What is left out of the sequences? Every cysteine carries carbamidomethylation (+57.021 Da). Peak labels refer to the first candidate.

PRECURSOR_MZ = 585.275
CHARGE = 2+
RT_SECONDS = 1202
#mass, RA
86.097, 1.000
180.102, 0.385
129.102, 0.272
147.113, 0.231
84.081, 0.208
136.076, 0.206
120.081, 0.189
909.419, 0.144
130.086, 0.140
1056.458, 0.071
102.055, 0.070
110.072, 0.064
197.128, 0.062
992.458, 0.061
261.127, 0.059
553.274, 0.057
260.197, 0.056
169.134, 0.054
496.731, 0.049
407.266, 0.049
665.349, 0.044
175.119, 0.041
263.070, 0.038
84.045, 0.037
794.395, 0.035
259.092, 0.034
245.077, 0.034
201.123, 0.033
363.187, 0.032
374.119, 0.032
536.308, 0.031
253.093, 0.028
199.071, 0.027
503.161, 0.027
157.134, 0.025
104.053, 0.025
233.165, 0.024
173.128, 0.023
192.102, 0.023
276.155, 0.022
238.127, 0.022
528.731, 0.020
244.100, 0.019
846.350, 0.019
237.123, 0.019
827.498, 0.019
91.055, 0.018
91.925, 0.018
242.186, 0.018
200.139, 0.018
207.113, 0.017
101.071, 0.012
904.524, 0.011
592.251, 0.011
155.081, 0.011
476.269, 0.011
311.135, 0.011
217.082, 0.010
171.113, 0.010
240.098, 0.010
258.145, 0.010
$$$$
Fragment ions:
147.113  y1 +K
260.197  y2 +L
407.266  y3 +F
536.308  y4 +E
665.349  y5 +E
794.395  y6 +E
909.419  y7 +D
1056.458  y8 +M[Oxidation]
528.731  y8(2+)
261.127  b2 +IM[Oxidation]
129.102  y1-H2O
130.086  y1-NH3
242.186  y2-H2O
992.458  y8-CH4SO
496.731  y8-CH4SO(2+)
197.128  b2-CH4SO
846.350  b7-CH4SO
553.274  precursor-CH4SO(2+)
217.082  internal DE-CO
245.077  internal DE
259.092  internal EE
263.070  internal M[Oxidation]D
374.119  internal DEE
503.161  internal DEEE
84.045  E-H2O immonium
84.081  K-NH3 immonium
86.097  L/I immonium
102.055  E immonium
104.053  M immonium
120.081  F immonium
Proposed peptide: IM[Oxidation]DEEEFLK
Confidence: 99%
Competing matches: none
Chemical formula: C51H80N10O19S | Intensity explained: 72% | Bonds covered: 8 of 8 | Taxon: Acetivibrio thermocellus | Neutral mass: 1168.535 Da | Residues whose order the peaks leave open: none

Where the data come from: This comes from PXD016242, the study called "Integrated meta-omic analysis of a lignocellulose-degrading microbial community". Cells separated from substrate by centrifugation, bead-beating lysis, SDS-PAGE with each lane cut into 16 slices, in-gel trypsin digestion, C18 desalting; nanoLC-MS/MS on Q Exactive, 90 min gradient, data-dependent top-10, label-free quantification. Recorded for this sample: organism: SEM1b microbial consortium (Ruminiclostridium thermocellum, Coprothermobacter proteolyticus, Methanothermobacter thermautotrophicus and others); material: cells from culture; medium: spruce cellulose medium; time: 13 h. enzyme=trypsin. The instrument in this experiment was Q Exactive; ions were fragmented by HCD.